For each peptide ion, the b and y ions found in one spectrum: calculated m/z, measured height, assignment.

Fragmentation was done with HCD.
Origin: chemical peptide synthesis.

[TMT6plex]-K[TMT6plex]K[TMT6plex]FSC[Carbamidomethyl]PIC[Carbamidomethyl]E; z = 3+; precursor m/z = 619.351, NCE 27
148.06   10 = y1
294.22   4 = b1++
308.09   83 = y2
472.85   4 = b2++
518.23   16 = y4
546.38   6 = b3++
589.90   11 = b4++
669.91   58 = b5++
678.26   2 = y5
718.44   11 = b6++
774.98   100 = b7++
855.00   13 = b8++

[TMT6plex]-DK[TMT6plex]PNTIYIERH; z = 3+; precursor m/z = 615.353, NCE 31
156.08   47 = y1
312.18   18 = y2
345.20   38 = b1
351.73   42 = b2++
400.26   4 = b3++
441.22   4 = y3
457.28   21 = b4++
507.80   30 = b5++
564.34   100 = b6++
571.80   3 = y9++
645.88   39 = b7++
702.42   25 = b8++
717.37   25 = y5
750.43   30 = y10++
766.94   40 = b9++
830.45   8 = y6
931.50   7 = y7
1142.60   14 = y9

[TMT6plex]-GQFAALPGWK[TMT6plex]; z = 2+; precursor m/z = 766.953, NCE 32
287.19   6 = b1
376.28   18 = y1
415.25   15 = b2
562.32   14 = b3
619.38   5 = y3
633.36   21 = b4
704.39   46 = b5
716.43   100 = y4
817.48   63 = b6
829.51   15 = y5
900.55   11 = y6
971.59   11 = y7
1118.66   6 = y8
1157.63   3 = b9
1246.71   1 = y9

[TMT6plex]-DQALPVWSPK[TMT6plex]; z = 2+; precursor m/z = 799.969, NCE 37
345.20   29 = b1
376.28   20 = y1
473.26   44 = b2
473.33   100 = y2
544.29   98 = b3
560.36   36 = y3
657.38   83 = b4
746.44   25 = y4
754.43   10 = b5
845.51   5 = y5
853.50   22 = b6
942.56   48 = y6
1039.58   7 = b7
1055.65   5 = y7
1126.61   8 = b8
1254.74   2 = y9

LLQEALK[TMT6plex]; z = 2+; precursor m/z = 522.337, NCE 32
227.18   17 = b2
355.23   13 = b3
376.28   100 = y1
409.25   7 = y5++
465.79   3 = y6++
484.28   5 = b4
489.36   72 = y2
555.31   4 = b5
560.40   63 = y3
689.44   67 = y4
817.50   28 = y5